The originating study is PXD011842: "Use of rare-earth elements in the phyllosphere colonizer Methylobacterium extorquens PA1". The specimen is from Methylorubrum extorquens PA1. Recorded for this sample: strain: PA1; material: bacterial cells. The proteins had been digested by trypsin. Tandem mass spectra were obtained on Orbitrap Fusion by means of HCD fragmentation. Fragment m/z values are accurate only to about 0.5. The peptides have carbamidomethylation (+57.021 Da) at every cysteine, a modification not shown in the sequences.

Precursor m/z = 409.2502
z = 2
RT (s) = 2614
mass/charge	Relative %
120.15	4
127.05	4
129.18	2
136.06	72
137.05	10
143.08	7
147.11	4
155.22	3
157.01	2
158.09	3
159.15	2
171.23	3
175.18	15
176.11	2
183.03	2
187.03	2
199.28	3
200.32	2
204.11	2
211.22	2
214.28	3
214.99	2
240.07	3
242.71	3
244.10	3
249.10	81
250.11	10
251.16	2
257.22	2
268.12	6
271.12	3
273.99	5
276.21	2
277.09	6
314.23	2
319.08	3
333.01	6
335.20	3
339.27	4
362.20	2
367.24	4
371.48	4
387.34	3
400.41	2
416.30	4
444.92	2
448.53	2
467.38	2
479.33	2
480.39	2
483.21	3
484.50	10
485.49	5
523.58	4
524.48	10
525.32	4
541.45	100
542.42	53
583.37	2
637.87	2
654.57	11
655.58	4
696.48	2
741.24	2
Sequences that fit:
1. YIGPLVR (0.99)
Chemical formula: C39H64N10O9; Calculated mass: 816.4858 Da; Mass error: +0.1 ppm; Bond coverage: 5 of 6; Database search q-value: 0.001; Order taken from the database: L5-V6
Interpreted peaks: 175.18 -> y1, 249.10 -> a2, 257.22 -> y2-17, 277.09 -> b2, 387.34 -> y3, 484.50 -> y4, 524.48 -> y5-17, 525.32 -> y5-17 iso1, 541.45 -> y5, 654.57 -> y6, 655.58 -> y6 iso1